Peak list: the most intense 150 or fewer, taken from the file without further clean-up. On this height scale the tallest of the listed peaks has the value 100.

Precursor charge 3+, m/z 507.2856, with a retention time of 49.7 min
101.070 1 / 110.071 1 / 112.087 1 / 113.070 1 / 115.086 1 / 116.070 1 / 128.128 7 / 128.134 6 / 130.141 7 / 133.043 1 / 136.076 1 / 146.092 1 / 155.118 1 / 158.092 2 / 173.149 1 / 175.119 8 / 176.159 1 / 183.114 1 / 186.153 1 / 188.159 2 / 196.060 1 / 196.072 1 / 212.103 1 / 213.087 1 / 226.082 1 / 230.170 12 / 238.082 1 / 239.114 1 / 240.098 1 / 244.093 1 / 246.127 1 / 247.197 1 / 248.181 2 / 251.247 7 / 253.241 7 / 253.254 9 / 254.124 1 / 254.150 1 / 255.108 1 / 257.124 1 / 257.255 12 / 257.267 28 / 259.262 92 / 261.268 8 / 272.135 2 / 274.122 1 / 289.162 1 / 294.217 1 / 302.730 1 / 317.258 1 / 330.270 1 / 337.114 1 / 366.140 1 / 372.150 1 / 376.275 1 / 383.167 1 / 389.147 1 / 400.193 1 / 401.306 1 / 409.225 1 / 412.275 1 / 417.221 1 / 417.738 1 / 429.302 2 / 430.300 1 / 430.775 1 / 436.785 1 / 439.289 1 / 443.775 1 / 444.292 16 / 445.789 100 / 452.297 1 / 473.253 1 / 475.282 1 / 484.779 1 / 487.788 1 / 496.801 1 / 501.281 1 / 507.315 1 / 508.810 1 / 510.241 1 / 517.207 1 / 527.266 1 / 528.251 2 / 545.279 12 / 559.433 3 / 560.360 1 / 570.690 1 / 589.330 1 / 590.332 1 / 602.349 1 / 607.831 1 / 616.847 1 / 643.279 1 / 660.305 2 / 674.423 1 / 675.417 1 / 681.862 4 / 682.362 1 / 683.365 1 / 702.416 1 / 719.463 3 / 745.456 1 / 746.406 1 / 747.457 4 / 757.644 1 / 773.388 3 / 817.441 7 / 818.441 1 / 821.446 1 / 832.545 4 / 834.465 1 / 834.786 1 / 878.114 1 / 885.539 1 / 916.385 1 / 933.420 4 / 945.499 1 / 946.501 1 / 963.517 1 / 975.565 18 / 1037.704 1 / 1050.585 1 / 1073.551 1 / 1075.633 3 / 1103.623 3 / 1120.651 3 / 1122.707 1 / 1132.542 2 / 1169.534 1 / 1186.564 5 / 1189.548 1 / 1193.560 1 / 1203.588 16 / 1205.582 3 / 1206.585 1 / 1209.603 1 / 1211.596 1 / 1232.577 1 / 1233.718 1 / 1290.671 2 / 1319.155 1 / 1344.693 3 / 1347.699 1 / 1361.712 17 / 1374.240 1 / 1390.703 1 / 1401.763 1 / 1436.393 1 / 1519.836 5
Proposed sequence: [TMT6plex]-K[TMT6plex]C[Carbamidomethyl]LDQQNR, 99%
Mods: a TMT 6/10/11-plex tag on the N-terminus, a TMT 6/10/11-plex tag on K1 and carbamidomethylation on C2; Formula: C57[13C]8H112N18[15N]2O19S; Monoisotopic mass: 1518.8342 Da; Precursor error: +0.5 ppm; Explained intensity: 23%; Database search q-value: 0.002; Precursor neutral mass: 1518.835 Da
Ion assignments: y1+ 175.119, y2+ 289.162, y3+ 417.221, y4+ 545.279, y5+ 660.305, y6+ 773.388, y7+ 933.420, b1++ 294.217, b2+ 747.457, b3++ 430.775, b4+ 975.565, b5+ 1103.623, y1-NH3+ 158.092, y2-NH3+ 272.135, y3-NH3+ 400.193, y4-H2O+ 527.266, y4-NH3+ 528.251, y5-NH3+ 643.279, y7-NH3+ 916.385, b6-NH3++ 607.831, a1+ 559.433, a2+ 719.463, a3+ 832.545, a5+ 1075.633, prec-H2O+++ 501.281, prec+ 1519.836, immonium Q 101.070, immonium R-NH3 112.087, immonium C(cam) 133.043, whole tag 230.170, reporter ion 128.128, reporter ion 128.134, reporter ion 130.141

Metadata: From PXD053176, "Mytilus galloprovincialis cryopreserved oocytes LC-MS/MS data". The sample was prepared from Mytilus galloprovincialis. Experimental condition: material: oocytes; multiplexed conditions: seawater control, DMSO 1.5 M, ethylene glycol 1.5 M, each cryoprotectant with flash freezing or monitored slow freezing; fraction: 5. Cleaved with trypsin. Instrument used: LTQ Orbitrap Elite.